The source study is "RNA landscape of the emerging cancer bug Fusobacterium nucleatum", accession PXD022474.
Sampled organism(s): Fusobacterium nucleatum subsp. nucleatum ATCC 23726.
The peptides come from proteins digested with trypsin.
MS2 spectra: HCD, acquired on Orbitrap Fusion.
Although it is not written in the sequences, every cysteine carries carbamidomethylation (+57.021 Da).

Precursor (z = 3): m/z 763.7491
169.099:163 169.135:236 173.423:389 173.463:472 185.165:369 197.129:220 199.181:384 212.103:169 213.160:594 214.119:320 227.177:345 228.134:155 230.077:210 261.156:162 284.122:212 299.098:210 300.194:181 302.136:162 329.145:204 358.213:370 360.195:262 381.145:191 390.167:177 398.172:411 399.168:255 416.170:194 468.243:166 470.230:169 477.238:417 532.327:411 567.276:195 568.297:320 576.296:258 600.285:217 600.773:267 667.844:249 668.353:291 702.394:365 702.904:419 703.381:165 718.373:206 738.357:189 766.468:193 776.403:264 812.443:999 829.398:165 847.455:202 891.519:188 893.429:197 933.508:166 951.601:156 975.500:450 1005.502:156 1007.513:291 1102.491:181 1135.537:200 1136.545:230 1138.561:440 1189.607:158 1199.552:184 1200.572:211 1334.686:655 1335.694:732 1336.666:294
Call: VNDSVLILTPVYYPFHNAVK 0.90
Modified residues: none
Molecular formula: C109H165N25O29
Precursor mass error: +2.2 ppm
Matched intensity: 30%
Bonds covered: 8 of 19
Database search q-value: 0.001
Taxon: Fusobacterium nucleatum
Annotated peaks: 214.119 [b2]; 284.122 [internal DSV-H2O]; 300.194 [y3-NH3]; 302.136 [internal DSV]; 329.145 [b3]; 398.172 [b4-H2O]; 416.170 [b4]; 667.844 [y11²⁺]; 718.373 [y12²⁺]; 812.443 [y7]; 975.500 [y8]; 1138.561 [y9]; 1334.686 [y11]; 1335.694 [y11 13C]